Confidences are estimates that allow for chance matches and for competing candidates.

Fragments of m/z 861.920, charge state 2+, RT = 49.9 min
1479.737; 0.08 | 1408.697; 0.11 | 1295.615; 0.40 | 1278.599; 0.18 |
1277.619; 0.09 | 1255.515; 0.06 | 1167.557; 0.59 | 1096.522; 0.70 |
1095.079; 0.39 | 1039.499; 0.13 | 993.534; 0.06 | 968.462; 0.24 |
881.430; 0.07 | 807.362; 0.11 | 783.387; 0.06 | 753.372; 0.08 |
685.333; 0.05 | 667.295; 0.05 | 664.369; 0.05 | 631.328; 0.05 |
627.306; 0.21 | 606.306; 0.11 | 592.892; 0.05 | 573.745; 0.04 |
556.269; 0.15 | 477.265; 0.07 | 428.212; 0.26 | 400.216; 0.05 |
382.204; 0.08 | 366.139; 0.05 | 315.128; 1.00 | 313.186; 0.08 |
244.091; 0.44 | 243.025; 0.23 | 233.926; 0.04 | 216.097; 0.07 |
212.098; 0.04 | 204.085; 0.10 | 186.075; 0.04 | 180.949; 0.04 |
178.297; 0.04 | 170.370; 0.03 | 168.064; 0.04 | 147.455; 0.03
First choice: (+57.02)-ADALQAGASQFETSAAK [70%]; alternatively another sequence or form [30%]
Precursor neutral mass: 1721.825 Da
Peak assignments: 315.128: b3, 1096.522: y11, 1167.557: y12, 244.091: b2, 1295.615: y13, 428.212: b4, 968.462: y9, 627.306: b6, 1278.599: y13-NH3, 556.269: b5, 1039.499: y10, 1408.697: y14, 606.306: y6, 753.372: y7, 313.186: int(ALQ), 1479.737: y15, 216.097: a2, 477.265: y5, 881.430: y8, 400.216: a4, 667.295: b7-NH3

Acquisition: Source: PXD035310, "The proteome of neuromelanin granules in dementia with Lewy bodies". Sampled organism(s): Homo sapiens. Digestion: trypsin. Note that the data were acquired on Orbitrap Fusion Lumos with HCD fragmentation.